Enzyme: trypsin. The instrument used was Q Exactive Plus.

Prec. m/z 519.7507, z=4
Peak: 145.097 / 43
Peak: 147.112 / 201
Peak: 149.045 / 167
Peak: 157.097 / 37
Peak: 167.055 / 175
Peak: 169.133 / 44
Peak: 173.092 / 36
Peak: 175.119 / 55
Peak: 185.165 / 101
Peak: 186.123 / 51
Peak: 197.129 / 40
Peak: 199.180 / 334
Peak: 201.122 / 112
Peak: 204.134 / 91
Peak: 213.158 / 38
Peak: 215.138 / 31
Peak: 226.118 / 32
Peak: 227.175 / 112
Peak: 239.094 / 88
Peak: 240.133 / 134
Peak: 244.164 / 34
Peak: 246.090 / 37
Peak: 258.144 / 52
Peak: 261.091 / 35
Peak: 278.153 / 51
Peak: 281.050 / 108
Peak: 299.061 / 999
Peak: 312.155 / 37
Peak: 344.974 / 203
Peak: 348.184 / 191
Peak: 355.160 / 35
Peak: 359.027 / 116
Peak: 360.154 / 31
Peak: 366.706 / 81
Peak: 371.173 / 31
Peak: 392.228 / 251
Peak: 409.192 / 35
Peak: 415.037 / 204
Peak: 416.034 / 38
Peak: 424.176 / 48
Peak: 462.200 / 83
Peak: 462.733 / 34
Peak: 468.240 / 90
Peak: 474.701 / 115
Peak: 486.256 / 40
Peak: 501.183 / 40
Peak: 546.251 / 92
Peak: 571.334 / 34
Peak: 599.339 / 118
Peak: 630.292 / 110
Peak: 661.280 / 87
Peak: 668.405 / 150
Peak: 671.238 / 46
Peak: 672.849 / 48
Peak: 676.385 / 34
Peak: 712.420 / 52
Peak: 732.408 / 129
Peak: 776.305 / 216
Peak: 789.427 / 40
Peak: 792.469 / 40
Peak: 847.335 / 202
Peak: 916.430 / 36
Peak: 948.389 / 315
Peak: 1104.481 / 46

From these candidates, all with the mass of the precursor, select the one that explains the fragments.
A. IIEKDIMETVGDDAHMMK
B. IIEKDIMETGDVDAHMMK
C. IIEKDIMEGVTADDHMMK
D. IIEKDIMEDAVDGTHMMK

IIEKDIMEGVTADDHMMK, option C.

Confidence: 99%
What each peak is: {"147.112": "y1", "278.153": "y2", "409.192": "y3", "546.251": "y4", "661.280": "y5", "776.305": "y6", "847.335": "y7", "424.176": "y7++", "948.389": "y8", "474.701": "y8++", "1104.481": "y10", "227.175": "b2", "599.339": "b5", "712.420": "b6", "199.180": "a2", "240.133": "internal GVT-H2O", "258.144": "internal GVT", "486.256": "internal IEKD"}